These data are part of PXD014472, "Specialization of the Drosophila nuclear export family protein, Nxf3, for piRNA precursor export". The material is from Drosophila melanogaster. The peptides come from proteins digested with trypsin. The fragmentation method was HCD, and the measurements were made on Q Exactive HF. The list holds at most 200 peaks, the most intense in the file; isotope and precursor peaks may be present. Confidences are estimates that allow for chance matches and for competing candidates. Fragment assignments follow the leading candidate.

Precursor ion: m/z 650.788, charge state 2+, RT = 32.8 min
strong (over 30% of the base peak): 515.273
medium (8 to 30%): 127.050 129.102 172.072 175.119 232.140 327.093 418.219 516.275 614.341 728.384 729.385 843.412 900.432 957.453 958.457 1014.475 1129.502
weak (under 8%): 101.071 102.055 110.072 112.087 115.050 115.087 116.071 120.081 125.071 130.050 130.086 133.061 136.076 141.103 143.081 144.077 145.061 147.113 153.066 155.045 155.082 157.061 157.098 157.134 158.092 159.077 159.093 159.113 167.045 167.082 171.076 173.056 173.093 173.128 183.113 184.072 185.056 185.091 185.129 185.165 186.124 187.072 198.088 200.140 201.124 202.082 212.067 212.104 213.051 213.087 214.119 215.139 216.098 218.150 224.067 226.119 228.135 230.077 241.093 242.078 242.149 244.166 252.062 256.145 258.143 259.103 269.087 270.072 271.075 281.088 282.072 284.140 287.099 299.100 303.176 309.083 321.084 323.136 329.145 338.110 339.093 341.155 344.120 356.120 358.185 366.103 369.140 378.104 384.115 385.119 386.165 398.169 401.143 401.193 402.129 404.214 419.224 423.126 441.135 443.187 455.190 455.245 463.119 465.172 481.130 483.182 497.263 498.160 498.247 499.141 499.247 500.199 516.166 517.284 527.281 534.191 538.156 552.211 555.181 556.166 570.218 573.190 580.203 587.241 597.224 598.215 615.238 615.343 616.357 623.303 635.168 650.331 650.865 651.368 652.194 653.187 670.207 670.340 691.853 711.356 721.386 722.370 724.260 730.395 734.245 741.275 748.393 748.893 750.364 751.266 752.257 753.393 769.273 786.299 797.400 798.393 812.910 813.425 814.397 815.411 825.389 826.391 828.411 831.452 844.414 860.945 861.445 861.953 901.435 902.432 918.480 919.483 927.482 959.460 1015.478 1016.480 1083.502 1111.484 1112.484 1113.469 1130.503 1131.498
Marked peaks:
- 175.119: y1 +R
- 232.140: y2 +G
- 418.219: y3 +W
- 515.273: y4 +P
- 614.341: y5 +V
- 728.384: y6 +N
- 843.412: y7 +N[Deamidated]
- 900.432: y8 +G
- 957.453: y9 +G
- 1014.475: y10 +G
- 1129.502: y11 +N[Deamidated]
- 172.072: b2 +GN
- 287.099: b3 +N[Deamidated]
- 344.120: b4 +G
- 401.143: b5 +G
- 573.190: b7 +GN[Deamidated]
- 786.299: b9 +NV
- 158.092: y1-NH3
- 401.193: y3-NH3
- 497.263: y4-H2O
- 498.247: y4-NH3
- 711.356: y6-NH3
- 826.391: y7-NH3
- 1112.484: y11-NH3
- 155.045: b2-NH3
- 269.087: b3-H2O
- 270.072: b3-NH3
- 327.093: b4-NH3
- 384.115: b5-NH3
- 441.135: b6-NH3
- 555.181: b7-H2O
- 556.166: b7-NH3
- 670.207: b8-NH3
- 769.273: b9-NH3
- 144.077: a2
- 259.103: a3
- 115.050: int GG
- 145.061: int N[Deamidated]G-CO
- 173.056: int N[Deamidated]G
- 186.124: int NV-CO
- 202.082: int NN[Deamidated]-CO
- 214.119: int NV
- 230.077: int NN[Deamidated]
- 256.145: int PW-CO
- 284.140: int PW
- 329.145: int N[Deamidated]NV
- 386.165: int GN[Deamidated]NV
- 112.087: imm. R-NH3
- 159.093: imm. W
- 271.075: b3-NH3 iso1
- 385.119: b5-NH3 iso1
- 419.224: y3 iso1
- 499.247: y4-NH3 iso1
- 516.275: y4 iso1
- 517.284: y4 iso2
- 615.343: y5 iso1
- 729.385: y6 iso1
- 730.395: y6 iso2
- 844.414: y7 iso1
- 901.435: y8 iso1
- 902.432: y8 iso2
- 958.457: y9 iso1
- 959.460: y9 iso2
- 1015.478: y10 iso1
- 1016.480: y10 iso2
- 1130.503: y11 iso1
- 1131.498: y11 iso2
Candidates: {"GNN[Deamidated]GGGN[Deamidated]NVPWGR": 0.98}
Modifications: deamidation on N3 and deamidation on N7
Formula: C53H77N19O20
Matched intensity: 66%
Organism: Drosophila melanogaster